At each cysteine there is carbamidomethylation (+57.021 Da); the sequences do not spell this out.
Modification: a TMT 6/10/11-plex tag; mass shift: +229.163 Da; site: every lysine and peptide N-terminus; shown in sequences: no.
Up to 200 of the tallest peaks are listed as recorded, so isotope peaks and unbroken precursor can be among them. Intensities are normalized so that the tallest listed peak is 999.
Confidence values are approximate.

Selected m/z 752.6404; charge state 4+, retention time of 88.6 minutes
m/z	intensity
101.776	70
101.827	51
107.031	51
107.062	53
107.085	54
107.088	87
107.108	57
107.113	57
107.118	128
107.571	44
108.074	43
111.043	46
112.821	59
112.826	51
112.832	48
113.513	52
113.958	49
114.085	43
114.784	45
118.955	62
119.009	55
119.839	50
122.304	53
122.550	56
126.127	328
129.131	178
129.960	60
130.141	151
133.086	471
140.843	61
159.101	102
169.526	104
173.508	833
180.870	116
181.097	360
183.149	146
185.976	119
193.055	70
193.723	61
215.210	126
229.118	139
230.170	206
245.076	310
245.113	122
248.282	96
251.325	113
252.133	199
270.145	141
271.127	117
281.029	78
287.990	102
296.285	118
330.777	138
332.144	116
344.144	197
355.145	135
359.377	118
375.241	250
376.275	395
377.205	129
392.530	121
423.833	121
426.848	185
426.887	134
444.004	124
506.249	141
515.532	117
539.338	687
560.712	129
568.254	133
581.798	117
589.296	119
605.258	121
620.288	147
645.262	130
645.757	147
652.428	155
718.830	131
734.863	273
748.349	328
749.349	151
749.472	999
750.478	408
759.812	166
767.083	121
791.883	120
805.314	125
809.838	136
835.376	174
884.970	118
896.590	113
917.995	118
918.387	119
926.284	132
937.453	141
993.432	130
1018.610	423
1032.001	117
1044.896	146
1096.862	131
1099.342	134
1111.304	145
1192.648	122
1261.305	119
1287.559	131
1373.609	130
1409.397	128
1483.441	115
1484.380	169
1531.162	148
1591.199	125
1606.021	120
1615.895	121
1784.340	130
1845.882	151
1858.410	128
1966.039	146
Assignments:
376.275 y1 +K
539.338 y2 +Y
652.428 y3 +L
749.472 y4 +P
375.241 y4++
1018.610 y7 +PTA
377.205 b1 +M[Oxidation]
506.249 b2 +E
620.288 b3 +N
748.349 b4 +Q
835.376 b5 +S
252.133 internal-PTA-H2O
270.145 internal-PTA
344.144 internal-DID
230.170 whole tag
126.127 reporter
129.131 reporter
130.141 reporter
749.349 b4 13C
750.478 y4 13C
Likeliest peptide: M[Oxidation]ENQSENNDIDEVIIPTAPLYK (0.90)
Chemical formula: C125[13C]8H213N29[15N]2O45S | Calculated mass: 3006.5262 Da | Error: +2.1 ppm | Share of listed intensity explained: 33% | Cleavages seen: 10 of 21 | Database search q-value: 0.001 | From protein: Tumor susceptibility gene 101 protein (TSG101, Q99816) | Location: 305-326 | Species: Homo sapiens | Order not shown by the fragments: E6-I15, P16-A18

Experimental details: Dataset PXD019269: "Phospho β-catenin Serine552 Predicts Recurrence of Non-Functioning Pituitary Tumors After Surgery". Organism(s): Homo sapiens. SDS lysis of frozen tumour tissue, pooling per subgroup, trypsin digestion, TMT 4-plex labelling, basic pH RP fractionation into 12 fractions, TiO2 phosphopeptide enrichment; nanoLC-MS/MS on Orbitrap Fusion/Velos, HCD, data-dependent. The sample: material: pituitary tumour tissue; clinical group: non-functioning pituitary tumour; extract: TiO2 phosphopeptide enrichment; tmt channels: non-invasive/non-recurrent (126), invasive (127, 129), recurrent (130); fraction: bRPLC fraction 3. The proteins were cleaved with trypsin. For these spectra the fragmentation method was HCD.